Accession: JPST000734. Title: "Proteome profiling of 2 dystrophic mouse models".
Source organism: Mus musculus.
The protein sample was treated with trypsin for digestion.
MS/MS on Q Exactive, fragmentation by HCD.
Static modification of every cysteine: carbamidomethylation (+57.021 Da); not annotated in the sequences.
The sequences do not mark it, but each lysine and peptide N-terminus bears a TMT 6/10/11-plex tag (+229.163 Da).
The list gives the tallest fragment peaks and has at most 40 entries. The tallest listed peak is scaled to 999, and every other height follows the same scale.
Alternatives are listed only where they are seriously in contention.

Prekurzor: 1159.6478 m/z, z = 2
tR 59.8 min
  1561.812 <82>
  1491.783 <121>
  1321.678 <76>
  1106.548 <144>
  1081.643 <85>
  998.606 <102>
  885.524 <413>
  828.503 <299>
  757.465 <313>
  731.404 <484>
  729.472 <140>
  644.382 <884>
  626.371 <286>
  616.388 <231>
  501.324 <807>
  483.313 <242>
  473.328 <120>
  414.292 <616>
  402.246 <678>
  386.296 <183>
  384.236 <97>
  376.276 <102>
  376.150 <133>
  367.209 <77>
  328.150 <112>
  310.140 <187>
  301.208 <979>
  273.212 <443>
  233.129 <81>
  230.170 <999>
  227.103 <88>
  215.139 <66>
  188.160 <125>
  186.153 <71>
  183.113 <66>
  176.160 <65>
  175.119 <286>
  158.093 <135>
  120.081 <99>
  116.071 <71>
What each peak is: 175.119 (y1), 402.246 (y3), 731.404 (y6), 1106.548 (y9), 1561.812 (y14), 301.208 (b1), 414.292 (b2), 501.324 (b3), 644.382 (b4), 757.465 (b5), 828.503 (b6), 885.524 (b7), 998.606 (b8), 158.093 (y1-NH3), 384.236 (y3-H2O), 483.313 (b3-H2O), 626.371 (b4-H2O), 1081.643 (b9-H2O), 273.212 (a1), 386.296 (a2), 473.328 (a3), 616.388 (a4), 729.472 (a5), 215.139 (IT internal), 376.150 (PYD internal), 230.170 (cleaved tag)
Call: ALSE(me)IAGITLPYDTLDQVR - 90%
Mods: methylation on E4 | Molecular formula: C101[13C]4H173N24[15N]O33 | Monoisotopic mass: 2317.2732 Da | Error: +3.4 ppm | Share of listed intensity explained: 87% | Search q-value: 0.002 | Source protein: NADH-ubiquinone oxidoreductase 75 kDa subunit, mitochondrial (Ndufs1, Q91VD9) | Position in protein: 625-643 | Order not shown by the fragments: T9-L10, P11-D13, T14-D16, Q17-V18